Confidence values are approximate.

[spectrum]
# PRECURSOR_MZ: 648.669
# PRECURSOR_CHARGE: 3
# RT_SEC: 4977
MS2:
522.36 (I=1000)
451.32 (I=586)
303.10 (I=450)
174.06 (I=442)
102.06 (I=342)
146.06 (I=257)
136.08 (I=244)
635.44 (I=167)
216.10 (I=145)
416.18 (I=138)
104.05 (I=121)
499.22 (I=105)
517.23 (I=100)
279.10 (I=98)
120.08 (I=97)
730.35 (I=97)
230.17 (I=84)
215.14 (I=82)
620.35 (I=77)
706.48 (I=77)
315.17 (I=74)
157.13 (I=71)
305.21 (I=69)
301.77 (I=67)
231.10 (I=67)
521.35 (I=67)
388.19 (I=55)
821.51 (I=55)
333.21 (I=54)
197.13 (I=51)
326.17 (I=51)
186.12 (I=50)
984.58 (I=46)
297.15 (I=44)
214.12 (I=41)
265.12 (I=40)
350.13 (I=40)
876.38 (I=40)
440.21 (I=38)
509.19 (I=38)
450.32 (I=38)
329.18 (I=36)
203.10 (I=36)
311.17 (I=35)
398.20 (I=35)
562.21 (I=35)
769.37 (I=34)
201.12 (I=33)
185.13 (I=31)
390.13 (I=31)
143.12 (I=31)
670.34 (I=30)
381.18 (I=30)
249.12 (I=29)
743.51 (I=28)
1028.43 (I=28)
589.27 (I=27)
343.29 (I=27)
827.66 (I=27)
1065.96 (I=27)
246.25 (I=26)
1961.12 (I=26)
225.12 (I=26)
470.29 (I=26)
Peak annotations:
| m/z | ion |
|---|---|
| 451.32 | y1 +K(+304.21) |
| 522.36 | y2 +A |
| 635.44 | y3 +I |
| 706.48 | y4 +A |
| 821.51 | y5 +D |
| 984.58 | y6 +Y |
| 174.06 | b1 +(+42.01)-M |
| 303.10 | b2 +E |
| 416.18 | b3 +I |
| 517.23 | b4 +T |
| 730.35 | b6 +NV |
| 499.22 | b4-H2O |
| 146.06 | a1 |
| 388.19 | a3 |
| 157.13 | int(AI-CO) |
| 185.13 | int(AI) |
| 186.12 | int(NV-CO) |
| 197.13 | int(IT-H2O) |
| 201.12 | int(VT) |
| 203.10 | int(TE-CO) |
| 214.12 | int(NV) |
| 215.14 | int(IT) |
| 216.10 | int(TN) |
| 231.10 | int(TE) |
| 279.10 | int(YD) |
| 297.15 | int(TNV-H2O) |
| 311.17 | int(ITN-H2O) |
| 315.17 | int(TNV) |
| 329.18 | int(ITN) |
| 350.13 | int(YDA) |
| 509.19 | int(TEYD) |
| 102.06 | imm. E |
| 104.05 | imm. M |
| 136.08 | imm. Y |
| 305.21 | cleaved tag |
Putative IDs:
  (+42.01)-MEITNVTEYDAIAK(+304.21) [0.99]
Modified residues: acetylation on the N-terminus and a TMTpro tag on K14
Intensity explained: 82%
Bonds covered: 11 of 13
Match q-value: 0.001
Measured neutral mass: 1942.985 Da
Order not shown by the fragments: N5-V6, T7-E8

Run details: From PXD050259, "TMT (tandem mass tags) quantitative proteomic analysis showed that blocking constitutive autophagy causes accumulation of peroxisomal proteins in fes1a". The sample derives from Arabidopsis thaliana. The sample: material: seedlings; medium: MS solid medium. Enzymatic digestion was performed using trypsin. Fragmentation was carried out by HCD, with Q Exactive HF as the instrument.